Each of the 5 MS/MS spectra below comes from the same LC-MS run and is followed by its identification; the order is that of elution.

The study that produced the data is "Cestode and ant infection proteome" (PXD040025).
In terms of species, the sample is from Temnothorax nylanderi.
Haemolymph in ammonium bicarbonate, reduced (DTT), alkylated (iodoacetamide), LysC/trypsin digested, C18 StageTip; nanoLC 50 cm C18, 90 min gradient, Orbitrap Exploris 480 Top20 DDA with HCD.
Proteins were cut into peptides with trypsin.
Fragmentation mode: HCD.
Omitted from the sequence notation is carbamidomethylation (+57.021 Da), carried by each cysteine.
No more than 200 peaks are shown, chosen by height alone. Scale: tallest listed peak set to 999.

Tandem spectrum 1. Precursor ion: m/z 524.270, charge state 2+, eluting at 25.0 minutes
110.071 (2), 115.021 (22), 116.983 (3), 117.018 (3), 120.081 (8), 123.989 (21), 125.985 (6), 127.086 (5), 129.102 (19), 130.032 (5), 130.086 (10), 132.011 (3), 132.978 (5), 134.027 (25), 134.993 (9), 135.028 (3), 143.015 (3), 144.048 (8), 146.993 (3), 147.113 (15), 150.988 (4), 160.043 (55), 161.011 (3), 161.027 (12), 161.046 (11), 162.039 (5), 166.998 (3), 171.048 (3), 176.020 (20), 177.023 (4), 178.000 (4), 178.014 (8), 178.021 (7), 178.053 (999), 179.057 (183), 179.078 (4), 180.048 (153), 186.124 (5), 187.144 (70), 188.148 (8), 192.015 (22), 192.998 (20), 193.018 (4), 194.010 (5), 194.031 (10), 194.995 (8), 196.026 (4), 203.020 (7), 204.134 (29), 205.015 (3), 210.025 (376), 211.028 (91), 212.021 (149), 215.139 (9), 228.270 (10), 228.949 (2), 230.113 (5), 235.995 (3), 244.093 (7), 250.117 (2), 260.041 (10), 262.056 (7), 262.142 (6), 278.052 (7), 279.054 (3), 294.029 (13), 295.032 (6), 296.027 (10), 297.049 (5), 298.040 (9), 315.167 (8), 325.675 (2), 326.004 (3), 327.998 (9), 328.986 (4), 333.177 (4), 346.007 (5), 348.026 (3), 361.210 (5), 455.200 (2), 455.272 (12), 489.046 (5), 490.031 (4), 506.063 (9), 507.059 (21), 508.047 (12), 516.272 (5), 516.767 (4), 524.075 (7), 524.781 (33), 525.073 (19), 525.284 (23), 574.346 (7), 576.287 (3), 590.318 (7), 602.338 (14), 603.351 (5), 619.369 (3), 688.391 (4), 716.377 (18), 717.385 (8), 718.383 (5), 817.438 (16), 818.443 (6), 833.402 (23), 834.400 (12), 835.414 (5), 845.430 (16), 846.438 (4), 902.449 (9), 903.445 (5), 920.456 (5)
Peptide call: TLDQTQVDK
Estimated confidence: highly likely, 90%
Marked peaks: 129.102 -> y1-18 | 130.086 -> y1-17 | 147.113 -> y1 | 187.144 -> a2 | 188.148 -> a2 13C | 215.139 -> b2 | 262.142 -> y2 | 361.210 -> y3 | 590.318 -> y5 | 833.402 -> y7 | 834.400 -> y7 13C

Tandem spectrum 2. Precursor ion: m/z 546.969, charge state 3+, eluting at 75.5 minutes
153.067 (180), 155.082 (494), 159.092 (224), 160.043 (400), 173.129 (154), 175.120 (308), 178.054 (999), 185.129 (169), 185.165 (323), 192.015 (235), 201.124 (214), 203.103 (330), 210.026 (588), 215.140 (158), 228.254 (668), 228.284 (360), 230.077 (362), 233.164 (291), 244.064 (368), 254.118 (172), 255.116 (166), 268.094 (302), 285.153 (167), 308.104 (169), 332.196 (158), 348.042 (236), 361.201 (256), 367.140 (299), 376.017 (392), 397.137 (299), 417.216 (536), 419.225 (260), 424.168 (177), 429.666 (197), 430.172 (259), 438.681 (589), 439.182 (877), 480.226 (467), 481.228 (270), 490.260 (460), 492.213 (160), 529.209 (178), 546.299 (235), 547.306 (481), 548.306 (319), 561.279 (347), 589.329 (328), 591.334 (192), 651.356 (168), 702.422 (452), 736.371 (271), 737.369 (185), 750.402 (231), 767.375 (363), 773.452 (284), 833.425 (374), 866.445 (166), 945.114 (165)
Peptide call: KYVFDNVALVASGQK
Estimated confidence: highly likely, 90%
Marked peaks: 332.196 -> y3 | 419.225 -> y4 | 490.260 -> y5 | 589.329 -> y6 | 702.422 -> y7 | 767.375 -> b6 | 773.452 -> y8 | 866.445 -> b7

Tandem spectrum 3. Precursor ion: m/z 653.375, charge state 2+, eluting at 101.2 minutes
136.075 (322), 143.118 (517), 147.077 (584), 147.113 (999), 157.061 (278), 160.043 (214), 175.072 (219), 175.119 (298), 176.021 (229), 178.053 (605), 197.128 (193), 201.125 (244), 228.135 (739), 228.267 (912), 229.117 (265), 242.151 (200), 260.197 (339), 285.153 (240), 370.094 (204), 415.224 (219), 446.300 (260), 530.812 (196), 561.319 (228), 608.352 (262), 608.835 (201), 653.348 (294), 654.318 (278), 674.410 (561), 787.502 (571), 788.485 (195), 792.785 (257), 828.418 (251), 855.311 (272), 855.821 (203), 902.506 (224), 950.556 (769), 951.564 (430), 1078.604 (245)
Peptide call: AGVQYILDSVIK
Estimated confidence: almost certain, 99%
Marked peaks: 136.075 -> imm Y | 147.113 -> y1 | 201.125 -> int. LD-28 | 228.135 -> b3 | 229.117 -> int. LD | 260.197 -> y2 | 446.300 -> y4 | 561.319 -> y5 | 674.410 -> y6 | 950.556 -> y8 | 951.564 -> y8 13C

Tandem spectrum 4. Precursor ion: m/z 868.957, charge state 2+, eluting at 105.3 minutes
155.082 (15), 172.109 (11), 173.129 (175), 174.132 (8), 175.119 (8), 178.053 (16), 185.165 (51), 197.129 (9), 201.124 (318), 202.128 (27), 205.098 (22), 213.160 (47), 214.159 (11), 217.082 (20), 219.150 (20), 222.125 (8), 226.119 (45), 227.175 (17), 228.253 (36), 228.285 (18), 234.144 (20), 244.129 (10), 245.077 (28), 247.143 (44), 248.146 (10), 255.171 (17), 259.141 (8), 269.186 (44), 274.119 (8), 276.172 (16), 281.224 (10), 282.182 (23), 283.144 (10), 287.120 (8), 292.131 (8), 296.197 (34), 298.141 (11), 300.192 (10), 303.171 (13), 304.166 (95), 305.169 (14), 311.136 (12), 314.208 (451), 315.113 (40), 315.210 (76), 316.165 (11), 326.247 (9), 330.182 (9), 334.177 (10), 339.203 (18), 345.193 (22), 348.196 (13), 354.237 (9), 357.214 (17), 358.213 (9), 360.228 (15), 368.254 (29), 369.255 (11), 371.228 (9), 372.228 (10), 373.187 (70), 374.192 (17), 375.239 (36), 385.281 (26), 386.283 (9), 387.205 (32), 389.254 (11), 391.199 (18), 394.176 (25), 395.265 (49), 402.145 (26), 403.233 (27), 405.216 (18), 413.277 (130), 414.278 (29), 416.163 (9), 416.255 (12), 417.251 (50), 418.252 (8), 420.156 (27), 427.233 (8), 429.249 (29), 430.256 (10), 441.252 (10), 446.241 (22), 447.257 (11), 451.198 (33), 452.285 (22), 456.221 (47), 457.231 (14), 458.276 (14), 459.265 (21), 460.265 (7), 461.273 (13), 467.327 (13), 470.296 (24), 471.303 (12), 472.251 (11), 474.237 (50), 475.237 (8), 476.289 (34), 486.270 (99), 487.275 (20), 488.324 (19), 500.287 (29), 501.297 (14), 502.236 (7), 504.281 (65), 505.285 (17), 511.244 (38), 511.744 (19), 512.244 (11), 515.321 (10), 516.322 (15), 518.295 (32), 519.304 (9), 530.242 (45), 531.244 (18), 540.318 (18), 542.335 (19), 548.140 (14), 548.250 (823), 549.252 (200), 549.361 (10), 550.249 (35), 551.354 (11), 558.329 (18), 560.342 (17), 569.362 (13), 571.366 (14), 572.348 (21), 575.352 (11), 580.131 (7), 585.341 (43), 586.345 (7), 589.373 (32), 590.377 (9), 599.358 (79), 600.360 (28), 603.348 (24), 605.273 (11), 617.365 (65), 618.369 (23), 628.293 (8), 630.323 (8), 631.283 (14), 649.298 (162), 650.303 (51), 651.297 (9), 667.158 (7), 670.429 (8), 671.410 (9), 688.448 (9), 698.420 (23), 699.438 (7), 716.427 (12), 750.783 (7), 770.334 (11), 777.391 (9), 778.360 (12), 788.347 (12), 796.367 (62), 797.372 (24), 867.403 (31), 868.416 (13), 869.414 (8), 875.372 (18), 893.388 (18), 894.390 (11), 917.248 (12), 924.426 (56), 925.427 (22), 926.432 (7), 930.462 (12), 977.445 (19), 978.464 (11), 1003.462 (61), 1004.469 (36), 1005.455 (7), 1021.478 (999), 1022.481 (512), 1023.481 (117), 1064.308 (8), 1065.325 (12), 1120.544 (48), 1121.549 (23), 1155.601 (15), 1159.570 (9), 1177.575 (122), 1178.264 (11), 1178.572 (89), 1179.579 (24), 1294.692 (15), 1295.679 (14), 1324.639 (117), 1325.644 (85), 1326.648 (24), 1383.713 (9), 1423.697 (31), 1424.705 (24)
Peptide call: SIIVFGVPGAFTPGCSK
Estimated confidence: almost certain, 99%
Marked peaks: 155.082 -> int. PG | 173.129 -> a2 | 174.132 -> a2 13C | 185.165 -> int. IV-28 | 197.129 -> int. VP | 201.124 -> b2 | 202.128 -> b2 13C | 205.098 -> int. FG | 213.160 -> int. IV | 219.150 -> int. VF-28 | 226.119 -> int. PGA | 227.175 -> int. II | 234.144 -> y2 | 247.143 -> int. VF | 248.146 -> int. VF 13C | 296.197 -> b3-18 | 304.166 -> int. VFG | 305.169 -> int. VFG 13C | 314.208 -> b3 | 315.113 -> int. PGC | 315.210 -> b3 13C | 360.228 -> int. IVF | 373.187 -> int. PGAF | 374.192 -> int. PGAF 13C | 385.281 -> a4 | 386.283 -> a4 13C | 394.176 -> y3 | 395.265 -> b4-18 | 402.145 -> int. PGCS | 403.233 -> int. VFGV | 413.277 -> b4 | 414.278 -> b4 13C | 416.163 -> int. TPGC | 417.251 -> int. IVFG | 418.252 -> int. IVFG 13C | 451.198 -> y4 | 474.237 -> int. PGAFT | 475.237 -> int. PGAFT 13C | 502.236 -> y10-18^2+ | 511.244 -> y10^2+ | 511.744 -> y10^2+ 13C | 512.244 -> y10^2+ 13C2 | 530.242 -> y5-18 | 531.244 -> y5-18 13C | 542.335 -> b5-18 | 548.250 -> y5 | 549.252 -> y5 13C | 560.342 -> b5 | 589.373 -> a6 | 590.377 -> a6 13C | 599.358 -> b6-18 | 600.360 -> b6-18 13C | 617.365 -> b6 | 618.369 -> b6 13C | 631.283 -> y6-18 | 649.298 -> y6 | 650.303 -> y6 13C | 698.420 -> b7-18 | 716.427 -> b7 | 778.360 -> y7-18 | 796.367 -> y7 | 797.372 -> y7 13C | 924.426 -> y9 | 925.427 -> y9 13C | 926.432 -> y9 13C2 | 1003.462 -> y10-18 | 1004.469 -> y10-18 13C | 1021.478 -> y10 | 1022.481 -> y10 13C | 1023.481 -> y10 13C2 | 1120.544 -> y11 | 1121.549 -> y11 13C | 1159.570 -> y12-18 | 1177.575 -> y12 | 1178.572 -> y12 13C | 1179.579 -> y12 13C2 | 1324.639 -> y13 | 1325.644 -> y13 13C | 1326.648 -> y13 13C2 | 1423.697 -> y14 | 1424.705 -> y14 13C

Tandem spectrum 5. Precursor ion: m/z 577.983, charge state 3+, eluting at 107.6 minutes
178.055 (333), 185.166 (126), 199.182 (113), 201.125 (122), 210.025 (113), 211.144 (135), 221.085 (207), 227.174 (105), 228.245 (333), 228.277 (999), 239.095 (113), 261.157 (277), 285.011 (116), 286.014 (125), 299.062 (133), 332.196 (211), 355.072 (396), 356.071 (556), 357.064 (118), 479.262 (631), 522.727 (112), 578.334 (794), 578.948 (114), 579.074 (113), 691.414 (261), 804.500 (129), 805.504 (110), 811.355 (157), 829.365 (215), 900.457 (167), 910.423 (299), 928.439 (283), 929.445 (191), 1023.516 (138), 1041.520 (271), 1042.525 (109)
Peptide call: EDELRDAVLLVFANK
Estimated confidence: highly likely, 90%
Marked peaks: 261.157 -> y2 | 332.196 -> y3 | 479.262 -> y4 | 691.414 -> y6 | 804.500 -> y7 | 805.504 -> y7 13C | 811.355 -> b7-18 | 829.365 -> b7 | 910.423 -> b8-18 | 928.439 -> b8 | 929.445 -> b8 13C | 1023.516 -> b9-18 | 1041.520 -> b9 | 1042.525 -> b9 13C